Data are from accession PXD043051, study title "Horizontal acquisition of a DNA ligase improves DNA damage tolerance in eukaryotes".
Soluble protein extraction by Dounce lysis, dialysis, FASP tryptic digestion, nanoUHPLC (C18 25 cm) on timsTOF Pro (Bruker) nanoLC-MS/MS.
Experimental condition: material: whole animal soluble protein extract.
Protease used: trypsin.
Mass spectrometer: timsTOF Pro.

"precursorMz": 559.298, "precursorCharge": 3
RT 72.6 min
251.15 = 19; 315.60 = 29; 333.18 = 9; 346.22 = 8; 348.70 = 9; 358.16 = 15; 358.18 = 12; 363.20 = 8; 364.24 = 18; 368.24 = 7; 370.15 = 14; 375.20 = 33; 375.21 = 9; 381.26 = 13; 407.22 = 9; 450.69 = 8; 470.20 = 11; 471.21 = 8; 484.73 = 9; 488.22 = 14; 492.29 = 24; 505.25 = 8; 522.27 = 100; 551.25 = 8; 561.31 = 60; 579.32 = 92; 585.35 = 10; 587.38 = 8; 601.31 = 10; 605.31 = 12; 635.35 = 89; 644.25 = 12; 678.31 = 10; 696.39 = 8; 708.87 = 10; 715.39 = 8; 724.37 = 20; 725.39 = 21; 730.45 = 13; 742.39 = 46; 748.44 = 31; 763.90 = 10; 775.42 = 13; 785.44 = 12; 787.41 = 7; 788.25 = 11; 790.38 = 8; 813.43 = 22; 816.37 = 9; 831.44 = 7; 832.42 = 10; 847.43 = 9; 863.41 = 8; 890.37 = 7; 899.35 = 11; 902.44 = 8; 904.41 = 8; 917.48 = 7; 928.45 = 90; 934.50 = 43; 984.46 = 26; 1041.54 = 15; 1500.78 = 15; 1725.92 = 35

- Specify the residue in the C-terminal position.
  Lysine, written K.

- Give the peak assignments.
  y(3) +NNK (375.20); y(4) +F (522.27); y(5) +I (635.35); y(6) +L (748.44); y(8) +AD (934.50); b(2) +HL (251.15); b(3) +L (364.24); b(4) +Q (492.29); b(5) +S (579.32); b(6) +Y (742.39); b(7) +A (813.43); b(7)++ (407.22); b(8) +D (928.45); b(9) +L (1041.54); y(3)-NH3 (358.18); y(4)-NH3 (505.25); y(8)-NH3 (917.48); b(3)-H2O (346.22); b(5)-H2O (561.31); b(6)-H2O (724.37)

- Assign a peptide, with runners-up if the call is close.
  HLLQSYADLIFNNK (confidence 99%)

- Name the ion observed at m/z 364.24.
  Ion b(3) is the peak at m/z 364.24: the first 3 residues (HLL), charge 1+.